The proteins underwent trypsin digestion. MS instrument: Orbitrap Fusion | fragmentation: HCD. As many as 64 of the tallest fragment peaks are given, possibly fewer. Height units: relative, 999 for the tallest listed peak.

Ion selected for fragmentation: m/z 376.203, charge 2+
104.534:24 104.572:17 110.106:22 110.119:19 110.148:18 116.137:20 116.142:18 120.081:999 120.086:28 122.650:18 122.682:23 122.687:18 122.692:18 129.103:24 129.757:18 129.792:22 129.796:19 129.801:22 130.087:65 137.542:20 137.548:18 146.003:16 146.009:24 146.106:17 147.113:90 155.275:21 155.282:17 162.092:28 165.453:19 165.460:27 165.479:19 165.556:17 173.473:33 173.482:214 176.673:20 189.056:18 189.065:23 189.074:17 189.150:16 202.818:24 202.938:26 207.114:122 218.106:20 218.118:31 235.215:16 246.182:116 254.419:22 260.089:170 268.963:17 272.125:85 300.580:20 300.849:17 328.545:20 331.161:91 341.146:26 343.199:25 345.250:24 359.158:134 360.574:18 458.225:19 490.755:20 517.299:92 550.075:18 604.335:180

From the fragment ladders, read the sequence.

Taking the precursor at m/z 376.203 with its charge of 2+, we get a neutral mass of 750.391 Da.

y series from the C-terminal end, starting value H2O + H+ (19.018):
y1 147.113: +128.095 = K
y2 246.182: +99.069 = V
y3 345.250: +99.068 = V
y5 517.299: +172.049 = tentatively D + G, order unknown
y6 604.335: +87.036 = S
From the end of the y ladder to the whole peptide (MH+): 147.06 = F

Result: FS{172.049}VVK, incomplete where a mass is shown.

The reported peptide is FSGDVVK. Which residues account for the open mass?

GD weighs 172.048, for the gap of 172.049.
The whole peptide comes to 750.391 Da, against 750.391 measured.

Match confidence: 98%
Fragment matches: y1 +K (147.113); y2 +V (246.182); y3 +V (345.250); y5 +GD (517.299); y6 +S (604.335); y1-H2O (129.103); y1-NH3 (130.087); a2 (207.114); int. SGD (260.089); int. GDV (272.125); int. SGDV (359.158); Imm-F (120.081)